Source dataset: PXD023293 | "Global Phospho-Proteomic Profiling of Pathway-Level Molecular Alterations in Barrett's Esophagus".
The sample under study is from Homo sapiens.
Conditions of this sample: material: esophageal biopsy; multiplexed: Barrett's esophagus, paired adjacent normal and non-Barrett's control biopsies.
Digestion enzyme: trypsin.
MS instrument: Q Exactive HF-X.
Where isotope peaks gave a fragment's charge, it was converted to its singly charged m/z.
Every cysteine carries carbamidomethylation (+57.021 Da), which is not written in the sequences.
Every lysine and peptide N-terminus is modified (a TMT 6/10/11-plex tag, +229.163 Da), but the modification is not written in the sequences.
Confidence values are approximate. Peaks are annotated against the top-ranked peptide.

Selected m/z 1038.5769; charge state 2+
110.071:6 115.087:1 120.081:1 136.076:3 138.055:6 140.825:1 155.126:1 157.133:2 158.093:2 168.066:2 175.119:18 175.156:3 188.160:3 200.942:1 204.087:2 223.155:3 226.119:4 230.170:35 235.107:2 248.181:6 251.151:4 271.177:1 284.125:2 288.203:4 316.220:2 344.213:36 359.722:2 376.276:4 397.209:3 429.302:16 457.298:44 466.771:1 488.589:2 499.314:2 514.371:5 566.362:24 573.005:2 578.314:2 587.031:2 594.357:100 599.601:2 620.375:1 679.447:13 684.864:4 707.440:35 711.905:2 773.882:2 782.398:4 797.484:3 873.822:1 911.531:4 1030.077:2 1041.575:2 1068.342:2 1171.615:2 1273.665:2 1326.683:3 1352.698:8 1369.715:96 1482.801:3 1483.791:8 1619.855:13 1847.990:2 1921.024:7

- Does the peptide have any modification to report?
  Modifications to report: none.

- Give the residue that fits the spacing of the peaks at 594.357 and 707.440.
  The spacing of 113.083 matches leucine or isoleucine (L/I), whose residue mass is 113.084.

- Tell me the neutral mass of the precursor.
  Evaluating 2 × (m/z − 1.00728) gives 2075.139 Da.

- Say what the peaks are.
  110.071 [Imm-H], 158.093 [y1-NH3], 175.119 [y1], 223.155 [int. LH-CO], 230.170 [intact tag], 251.151 [int. LH], 271.177 [y2-NH3], 284.125 [int. GPE], 288.203 [y2], 316.220 [a1], 344.213 [b1], 397.209 [int. GPEL], 429.302 [a2], 457.298 [b2], 514.371 [y4], 566.362 [a3], 594.357 [b3], 679.447 [a4], 707.440 [b4], 797.484 [y7], 911.531 [y8], 1171.615 [y10], 1352.698 [y12-NH3], 1369.715 [y12], 1482.801 [y13], 1619.855 [y14]

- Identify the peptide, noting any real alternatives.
  NLHIPTMENGPELILR, 99%

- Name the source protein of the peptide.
  Branched-chain-amino-acid aminotransferase, mitochondrial (BCAT2, O15382), residues 356 to 371.

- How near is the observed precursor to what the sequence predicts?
  The theoretical value, m/z 1038.5773, yields a relative error of -0.4 ppm.

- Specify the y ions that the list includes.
  y1, y2, y4, y7, y8, y10, y12, y13 and y14.